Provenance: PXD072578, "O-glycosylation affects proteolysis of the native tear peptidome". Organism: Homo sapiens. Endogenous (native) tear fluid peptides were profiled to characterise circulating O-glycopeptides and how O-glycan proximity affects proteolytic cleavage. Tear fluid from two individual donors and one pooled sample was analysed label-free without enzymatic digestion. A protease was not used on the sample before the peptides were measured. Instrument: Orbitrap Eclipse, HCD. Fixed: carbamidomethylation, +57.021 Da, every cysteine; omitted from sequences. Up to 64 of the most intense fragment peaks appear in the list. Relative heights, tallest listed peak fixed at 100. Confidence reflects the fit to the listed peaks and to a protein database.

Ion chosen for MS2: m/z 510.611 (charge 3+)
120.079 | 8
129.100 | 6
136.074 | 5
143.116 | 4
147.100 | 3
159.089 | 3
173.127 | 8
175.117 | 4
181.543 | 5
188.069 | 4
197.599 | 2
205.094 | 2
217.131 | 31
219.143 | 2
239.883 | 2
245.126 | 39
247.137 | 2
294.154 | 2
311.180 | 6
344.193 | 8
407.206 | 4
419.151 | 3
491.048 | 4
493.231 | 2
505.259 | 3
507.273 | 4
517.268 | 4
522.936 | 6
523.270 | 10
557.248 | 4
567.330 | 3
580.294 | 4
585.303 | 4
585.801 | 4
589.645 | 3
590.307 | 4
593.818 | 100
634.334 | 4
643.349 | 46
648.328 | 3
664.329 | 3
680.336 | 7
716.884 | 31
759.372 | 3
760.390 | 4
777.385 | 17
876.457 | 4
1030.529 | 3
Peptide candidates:
* PFVPGRVPPSSFSR (confidence 0.99)
Mods: none
Bond coverage: 7 of 13
Residues the ladder does not order: P4-R6, P9-S13
Identified fragments:
120.079  F immonium
175.117  y1
217.131  a2
245.126  b2
311.180  internal-PGR
344.193  b3
585.303  y11-NH3^2
585.801  y11-NH3^2 iso1
593.818  y11^2
634.334  y12-H2O^2
643.349  y12^2
680.336  y6
716.884  y13^2
759.372  y7-H2O
777.385  y7
876.457  y8